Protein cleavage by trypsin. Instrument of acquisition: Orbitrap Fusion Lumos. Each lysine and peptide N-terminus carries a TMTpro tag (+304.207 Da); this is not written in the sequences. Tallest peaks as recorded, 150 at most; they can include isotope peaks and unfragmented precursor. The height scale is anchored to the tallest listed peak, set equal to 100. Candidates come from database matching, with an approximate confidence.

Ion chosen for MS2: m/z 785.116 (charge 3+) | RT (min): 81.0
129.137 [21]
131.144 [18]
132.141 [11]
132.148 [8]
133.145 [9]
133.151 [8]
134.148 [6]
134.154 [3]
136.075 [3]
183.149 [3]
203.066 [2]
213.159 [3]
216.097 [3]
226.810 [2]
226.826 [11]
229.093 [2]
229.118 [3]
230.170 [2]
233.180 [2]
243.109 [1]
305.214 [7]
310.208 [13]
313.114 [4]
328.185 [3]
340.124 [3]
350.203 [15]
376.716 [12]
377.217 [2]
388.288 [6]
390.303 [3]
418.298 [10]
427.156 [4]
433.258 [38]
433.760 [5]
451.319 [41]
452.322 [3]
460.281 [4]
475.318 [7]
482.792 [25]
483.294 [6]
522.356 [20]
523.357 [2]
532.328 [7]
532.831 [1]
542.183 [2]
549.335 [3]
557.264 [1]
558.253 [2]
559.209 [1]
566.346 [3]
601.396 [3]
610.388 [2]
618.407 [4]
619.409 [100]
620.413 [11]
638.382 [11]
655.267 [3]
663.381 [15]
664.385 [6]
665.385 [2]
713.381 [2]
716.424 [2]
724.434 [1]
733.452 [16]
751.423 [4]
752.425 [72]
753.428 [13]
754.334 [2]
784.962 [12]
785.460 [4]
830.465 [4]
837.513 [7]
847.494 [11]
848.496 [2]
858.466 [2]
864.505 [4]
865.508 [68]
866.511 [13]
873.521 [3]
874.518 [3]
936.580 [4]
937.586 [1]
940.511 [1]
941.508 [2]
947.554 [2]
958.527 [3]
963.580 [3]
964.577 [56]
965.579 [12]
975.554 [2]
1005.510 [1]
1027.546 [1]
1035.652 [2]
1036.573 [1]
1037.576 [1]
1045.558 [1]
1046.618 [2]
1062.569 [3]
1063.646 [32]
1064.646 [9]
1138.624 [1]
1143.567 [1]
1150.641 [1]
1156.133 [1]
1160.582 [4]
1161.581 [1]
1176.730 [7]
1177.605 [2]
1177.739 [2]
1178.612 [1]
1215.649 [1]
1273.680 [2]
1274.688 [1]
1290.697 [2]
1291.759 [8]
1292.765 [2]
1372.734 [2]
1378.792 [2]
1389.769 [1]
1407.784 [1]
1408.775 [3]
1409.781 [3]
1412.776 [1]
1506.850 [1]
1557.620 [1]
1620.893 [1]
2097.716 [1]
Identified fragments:
  129.137 reporter
  131.144 reporter
  132.141 reporter
  132.148 reporter
  133.145 reporter
  133.151 reporter
  134.148 reporter
  134.154 reporter
  136.075 immonium Y
  203.066 internal DS
  213.159 internal LV
  216.097 internal SQ
  229.093 internal NN
  229.118 internal LD
  243.109 internal QN
  305.214 tag ion
  310.208 y3++
  328.185 internal VLD
  390.303 a1
  418.298 b1
  451.319 y1
  452.322 y1 isotope
  475.318 b2
  522.356 y2
  523.357 y2 isotope
  601.396 y3-H2O
  610.388 a3
  619.409 y3
  620.413 y3 isotope
  638.382 b3
  716.424 y4-NH3
  724.434 a4
  733.452 y4
  752.425 b4
  753.428 b4 isotope
  830.465 y5-NH3
  837.513 a5
  847.494 y5
  848.496 y5 isotope
  865.508 b5
  866.511 b5 isotope
  936.580 a6
  937.586 a6 isotope
  947.554 b6-NH3
  958.527 y6-NH3
  964.577 b6
  965.579 b6 isotope
  975.554 y6
  1035.652 a7
  1045.558 y7-NH3
  1046.618 b7-NH3
  1063.646 b7
  1064.646 b7 isotope
  1160.582 y8-NH3
  1161.581 y8-NH3 isotope
  1176.730 b8
  1177.605 y8
  1177.739 b8 isotope
  1178.612 y8 isotope
  1290.697 y9
  1291.759 b9
  1292.765 b9 isotope
  1372.734 y10-NH3
  1378.792 b10
  1389.769 y10
  1506.850 b11
  1620.893 b12
Shortlist:
#1 LGYNLVVLDSQNNPAK, very strong, 99%
Bond coverage: 15 of 15
Residues the ladder does not order: none